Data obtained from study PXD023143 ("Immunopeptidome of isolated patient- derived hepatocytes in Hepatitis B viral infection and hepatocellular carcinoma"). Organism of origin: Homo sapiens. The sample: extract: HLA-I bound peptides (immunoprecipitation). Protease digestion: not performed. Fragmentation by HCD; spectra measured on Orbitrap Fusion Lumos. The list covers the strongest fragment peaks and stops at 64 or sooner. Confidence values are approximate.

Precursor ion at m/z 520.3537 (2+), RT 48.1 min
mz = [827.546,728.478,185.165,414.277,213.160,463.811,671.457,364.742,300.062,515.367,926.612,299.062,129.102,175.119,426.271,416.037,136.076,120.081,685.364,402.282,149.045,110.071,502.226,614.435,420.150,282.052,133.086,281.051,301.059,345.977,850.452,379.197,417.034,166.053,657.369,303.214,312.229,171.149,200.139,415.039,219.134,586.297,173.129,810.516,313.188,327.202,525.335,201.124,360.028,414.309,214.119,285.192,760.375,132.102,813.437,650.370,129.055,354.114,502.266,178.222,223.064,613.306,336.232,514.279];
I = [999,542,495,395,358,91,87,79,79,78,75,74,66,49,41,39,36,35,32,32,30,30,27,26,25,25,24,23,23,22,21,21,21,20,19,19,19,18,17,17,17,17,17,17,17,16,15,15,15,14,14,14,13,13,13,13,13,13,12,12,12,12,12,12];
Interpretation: IVVGGVLVKR, probability 99%
PTMs: none
Calculated monoisotopic mass: 1038.6913 Da
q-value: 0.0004
Protein match: Solute carrier organic anion transporter family member 2B1 (SLCO2B1, O94956)
Precursor neutral mass: 1038.693 Da
Assignments:
ion	m/z
y8+	827.546
y7+	728.478
a2+	185.165
y8++	414.277
b2+	213.160
y9++	463.811
y6+	671.457
y7++	364.742
y4+	515.367
y9+	926.612
y1+	175.119
b5+	426.271
y3+	402.282
y5+	614.435
y2+	303.214
b3+	312.229
y8-NH3+	810.516
int(VVGG)	313.188
int(GGVL)	327.202
b6+	525.335
int(VGG)	214.119
y6++	336.232